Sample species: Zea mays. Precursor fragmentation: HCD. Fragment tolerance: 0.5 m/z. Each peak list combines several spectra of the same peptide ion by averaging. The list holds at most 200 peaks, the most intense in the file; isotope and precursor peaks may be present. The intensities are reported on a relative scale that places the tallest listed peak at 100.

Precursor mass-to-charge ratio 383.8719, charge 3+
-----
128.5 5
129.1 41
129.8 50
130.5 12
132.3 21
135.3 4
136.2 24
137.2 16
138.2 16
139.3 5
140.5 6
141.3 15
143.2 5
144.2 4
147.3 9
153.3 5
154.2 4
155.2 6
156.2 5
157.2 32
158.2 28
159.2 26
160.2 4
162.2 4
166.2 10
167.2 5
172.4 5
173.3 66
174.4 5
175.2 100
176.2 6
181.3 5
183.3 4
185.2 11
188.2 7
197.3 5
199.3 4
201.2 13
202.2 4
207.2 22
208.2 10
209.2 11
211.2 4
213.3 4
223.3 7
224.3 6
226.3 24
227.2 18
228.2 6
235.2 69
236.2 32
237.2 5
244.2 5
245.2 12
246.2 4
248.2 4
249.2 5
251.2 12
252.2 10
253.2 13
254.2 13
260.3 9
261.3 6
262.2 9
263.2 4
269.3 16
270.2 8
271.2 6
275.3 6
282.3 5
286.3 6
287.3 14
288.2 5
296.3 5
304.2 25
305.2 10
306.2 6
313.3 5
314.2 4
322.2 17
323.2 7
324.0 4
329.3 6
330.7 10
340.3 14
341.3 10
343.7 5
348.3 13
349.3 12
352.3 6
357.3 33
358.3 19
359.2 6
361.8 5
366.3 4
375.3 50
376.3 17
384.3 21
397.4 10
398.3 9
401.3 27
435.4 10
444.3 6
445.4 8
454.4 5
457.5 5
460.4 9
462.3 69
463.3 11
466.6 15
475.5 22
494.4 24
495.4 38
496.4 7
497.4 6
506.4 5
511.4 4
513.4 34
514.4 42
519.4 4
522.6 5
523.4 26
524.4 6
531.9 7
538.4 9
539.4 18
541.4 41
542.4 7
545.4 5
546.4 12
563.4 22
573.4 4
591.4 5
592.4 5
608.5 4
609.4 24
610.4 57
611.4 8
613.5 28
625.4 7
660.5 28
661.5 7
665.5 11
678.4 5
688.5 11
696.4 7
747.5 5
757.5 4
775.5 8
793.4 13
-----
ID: SIRPSFSAER
How sure: near certain, 99%
Mods: none; Formula: C49H80N16O16
Assigned peaks:
y_1-H2O	157.2
a_2	173.3
y_1	175.2
b_2	201.2
y_2-NH3	287.3
y_2	304.2
a_3	329.3
b_3	357.3
y_3	375.3
y_3 isotope	376.3
y_7²⁺	397.4
b_4	454.4
y_4	462.3
y_4 isotope	463.3
y_8²⁺	475.5
b_5	541.4
b_5 isotope	542.4
y_5	609.4
b_6	688.5
y_6	696.4
y_7	793.4